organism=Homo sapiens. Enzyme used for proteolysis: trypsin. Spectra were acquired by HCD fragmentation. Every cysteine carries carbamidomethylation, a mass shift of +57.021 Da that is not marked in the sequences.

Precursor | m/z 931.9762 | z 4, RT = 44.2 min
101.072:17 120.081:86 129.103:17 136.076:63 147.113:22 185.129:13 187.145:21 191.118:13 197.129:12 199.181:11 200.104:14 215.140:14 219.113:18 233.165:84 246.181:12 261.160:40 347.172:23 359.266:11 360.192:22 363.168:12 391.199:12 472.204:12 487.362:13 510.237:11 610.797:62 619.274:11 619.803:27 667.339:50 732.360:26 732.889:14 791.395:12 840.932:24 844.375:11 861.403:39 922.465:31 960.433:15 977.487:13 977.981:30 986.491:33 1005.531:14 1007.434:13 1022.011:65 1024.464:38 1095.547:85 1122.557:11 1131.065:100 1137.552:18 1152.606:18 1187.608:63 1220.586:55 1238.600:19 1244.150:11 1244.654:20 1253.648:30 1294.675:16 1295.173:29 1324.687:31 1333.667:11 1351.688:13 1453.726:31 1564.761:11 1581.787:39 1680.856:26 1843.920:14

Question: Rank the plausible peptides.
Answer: FIEDNIEYITIIAFAQYVQEATFEEMEKLVK
Reliability: 0.99

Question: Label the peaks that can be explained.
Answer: y(19)++ 1131.065; immonium F 120.081; y(18)++ 1095.547; a(2) 233.165; y(17)++ 1022.011; y(20)++ 1187.608; immonium Y 136.076; b(10)-H2O 1220.586; b(2) 261.160; b(7) 861.403; y(13) 1581.787; b(8) 1024.464; y(16)++ 986.491; y(12) 1453.726; y(11) 1324.687; y(15)++ 922.465; y(10) 1253.648; y(16)-NH3++ 977.981; y(22)++ isotope 1295.173; b(6) 732.360; y(14) 1680.856; y(14)++ 840.932; int(FAQ) 347.172; y(1) 147.113; int(IT-CO) 187.145; y(21)++ isotope 1244.654; b(10) 1238.600; y(9) 1152.606; b(9) 1137.552; int(AF) 219.113; y(1)-H2O 129.103; immonium Q 101.072; y(22)++ 1294.675; y(8) 1005.531; int(IT) 215.140; int(AQ) 200.104; y(15) 1843.920; int(AF-CO) 191.118; b(11) 1351.688; y(4) 487.362; int(IA) 185.129; y(16)-H2O++ 977.487; b(8)-NH3 1007.434; int(IT-H2O) 197.129; int(AQY) 363.168; int(IEDN) 472.204; y(13)++ 791.395; int(QYV) 391.199; y(2) 246.181; b(5) 619.274; y(19)-NH3++ 1122.557; y(13)-NH3 1564.761; y(3) 359.266; y(21)++ 1244.150; b(7)-NH3 844.375; int(FAQY) 510.237; b(11)-H2O 1333.667

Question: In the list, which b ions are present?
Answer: b2, b5, b6, b7, b8, b9, b10 and b11.